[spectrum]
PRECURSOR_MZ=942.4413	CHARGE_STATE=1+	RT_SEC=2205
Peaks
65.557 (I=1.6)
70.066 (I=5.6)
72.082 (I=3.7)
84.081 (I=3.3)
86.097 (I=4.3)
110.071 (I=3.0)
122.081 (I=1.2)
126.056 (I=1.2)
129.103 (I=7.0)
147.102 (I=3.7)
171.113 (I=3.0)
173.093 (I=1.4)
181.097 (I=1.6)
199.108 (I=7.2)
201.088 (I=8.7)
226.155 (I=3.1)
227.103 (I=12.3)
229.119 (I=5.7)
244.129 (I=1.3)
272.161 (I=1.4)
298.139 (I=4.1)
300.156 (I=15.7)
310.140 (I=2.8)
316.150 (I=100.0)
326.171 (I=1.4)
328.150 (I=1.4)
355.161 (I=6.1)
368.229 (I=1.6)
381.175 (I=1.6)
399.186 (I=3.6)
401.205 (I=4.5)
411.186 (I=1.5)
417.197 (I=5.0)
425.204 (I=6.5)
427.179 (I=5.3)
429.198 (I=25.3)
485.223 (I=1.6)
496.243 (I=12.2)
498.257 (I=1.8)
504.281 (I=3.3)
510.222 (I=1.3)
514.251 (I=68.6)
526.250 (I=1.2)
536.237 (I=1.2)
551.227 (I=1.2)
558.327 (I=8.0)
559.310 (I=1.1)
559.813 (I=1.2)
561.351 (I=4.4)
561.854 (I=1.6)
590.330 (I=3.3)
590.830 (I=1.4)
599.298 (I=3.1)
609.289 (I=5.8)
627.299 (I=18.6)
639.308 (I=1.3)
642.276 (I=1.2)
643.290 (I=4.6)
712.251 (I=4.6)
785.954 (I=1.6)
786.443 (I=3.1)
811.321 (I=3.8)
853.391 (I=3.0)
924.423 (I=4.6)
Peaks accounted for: 70.066 [immonium P] | 72.082 [immonium V] | 171.113 [int(PT-CO)] | 173.093 [a2] | 181.097 [int(PT-H2O)] | 199.108 [int(PT)] | 201.088 [b2] | 227.103 [int(EP)] | 229.119 [int(EV)] | 272.161 [a3] | 298.139 [y3-H2O] | 300.156 [b3] | 310.140 [int(EPT-H2O)] | 316.150 [y3] | 326.171 [int(VEP)] | 328.150 [int(EPT)] | 399.186 [y4-H2O] | 401.205 [a4] | 411.186 [b4-H2O] | 417.197 [y4] | 425.204 [int(EPTP)] | 429.198 [b4] | 496.243 [y5-H2O] | 498.257 [a5] | 514.251 [y5] | 526.250 [b5] | 609.289 [b6-H2O] | 627.299 [b6] | 643.290 [y6] | 853.391 [b8] | 924.423 [precursor-H2O]
ID: AEVEPTPEA [very strong, 99%]
PTMs: none
Calculated mass: 941.4342 Da
Intensity explained: 79%
Backbone bonds with an ion: 6 of 8

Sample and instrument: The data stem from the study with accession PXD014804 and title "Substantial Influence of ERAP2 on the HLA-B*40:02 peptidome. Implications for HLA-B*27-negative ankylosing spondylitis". Taxon: Homo sapiens. Sample conditions: strain: HMy2.C1R transfected with HLA-B*40:02; material: B lymphoblastoid cells; extract: HLA class I-bound peptides (W6/32 immunoaffinity, acid elution). A protease was not used on the sample before the peptides were measured. Which instrument and fragmentation? Q Exactive and HCD.